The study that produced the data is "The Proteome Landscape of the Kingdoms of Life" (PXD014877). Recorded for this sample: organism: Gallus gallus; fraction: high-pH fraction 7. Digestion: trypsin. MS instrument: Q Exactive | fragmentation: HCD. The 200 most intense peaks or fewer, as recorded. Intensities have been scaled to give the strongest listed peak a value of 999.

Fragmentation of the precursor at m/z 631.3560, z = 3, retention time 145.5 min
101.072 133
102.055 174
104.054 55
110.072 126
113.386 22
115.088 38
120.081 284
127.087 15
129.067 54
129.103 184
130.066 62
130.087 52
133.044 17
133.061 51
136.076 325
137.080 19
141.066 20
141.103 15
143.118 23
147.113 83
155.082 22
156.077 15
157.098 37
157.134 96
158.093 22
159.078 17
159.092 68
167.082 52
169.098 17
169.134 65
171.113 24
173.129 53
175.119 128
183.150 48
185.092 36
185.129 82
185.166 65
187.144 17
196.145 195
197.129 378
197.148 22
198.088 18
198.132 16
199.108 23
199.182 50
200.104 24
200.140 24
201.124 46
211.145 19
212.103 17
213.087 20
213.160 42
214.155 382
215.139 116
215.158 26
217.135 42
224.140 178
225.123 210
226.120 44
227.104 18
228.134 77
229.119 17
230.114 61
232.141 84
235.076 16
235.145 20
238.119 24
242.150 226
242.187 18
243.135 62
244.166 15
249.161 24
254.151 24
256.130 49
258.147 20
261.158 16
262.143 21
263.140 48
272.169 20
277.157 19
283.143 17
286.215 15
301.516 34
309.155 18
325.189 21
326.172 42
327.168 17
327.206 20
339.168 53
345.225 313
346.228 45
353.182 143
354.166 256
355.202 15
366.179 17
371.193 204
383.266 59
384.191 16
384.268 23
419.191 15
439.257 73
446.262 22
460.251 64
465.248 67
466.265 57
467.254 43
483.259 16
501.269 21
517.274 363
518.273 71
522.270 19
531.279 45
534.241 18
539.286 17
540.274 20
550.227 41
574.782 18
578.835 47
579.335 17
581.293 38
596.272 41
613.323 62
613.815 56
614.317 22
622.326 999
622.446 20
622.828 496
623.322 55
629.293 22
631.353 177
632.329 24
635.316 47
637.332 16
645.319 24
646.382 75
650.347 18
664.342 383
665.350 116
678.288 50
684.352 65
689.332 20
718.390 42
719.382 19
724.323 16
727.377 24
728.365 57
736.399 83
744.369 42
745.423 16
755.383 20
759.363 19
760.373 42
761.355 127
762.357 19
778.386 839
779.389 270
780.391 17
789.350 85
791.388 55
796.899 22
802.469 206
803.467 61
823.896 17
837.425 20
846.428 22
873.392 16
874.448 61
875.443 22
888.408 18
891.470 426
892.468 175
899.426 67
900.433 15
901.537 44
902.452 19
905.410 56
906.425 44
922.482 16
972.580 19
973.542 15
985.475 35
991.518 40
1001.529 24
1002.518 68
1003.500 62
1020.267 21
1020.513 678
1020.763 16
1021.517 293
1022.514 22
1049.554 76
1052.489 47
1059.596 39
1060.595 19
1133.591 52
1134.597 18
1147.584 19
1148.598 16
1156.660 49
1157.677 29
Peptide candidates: {"GPQTVGPVPSAVGVSIAIDK": "very likely"}
Elemental formula: C84H142N22O27; Precursor error: +2.5 ppm; Matched intensity: 11%; Taxon: Gallus gallus; Observed mass: 1891.046 Da; Residues whose order the peaks leave open: G1-P2, G13-V14, S15-I16, A17-I18
Fragment matches: imm(Q) = 101.07, a2 = 127.09, y1-H2O = 129.10, y1-NH3 = 130.09, y1 = 147.11, b2 = 155.08, y2 = 262.14, b3 = 283.14, b4-H2O = 366.18, b4 = 384.19, y4 = 446.26, b5-H2O = 465.25, b5 = 483.26, b6-H2O = 522.27, b6 = 540.27, y12^2 = 578.84, y12^2 iso1 = 579.34, p^3 = 631.35, b7 = 637.33, y6 = 646.38, b8-H2O = 718.39, b8-NH3 = 719.38, b8 = 736.40, y8 = 802.47, y8 iso1 = 803.47, y9 = 901.54, y10 = 972.58, b11 = 991.52, y11 = 1059.60, y11 iso1 = 1060.60, y12 = 1156.66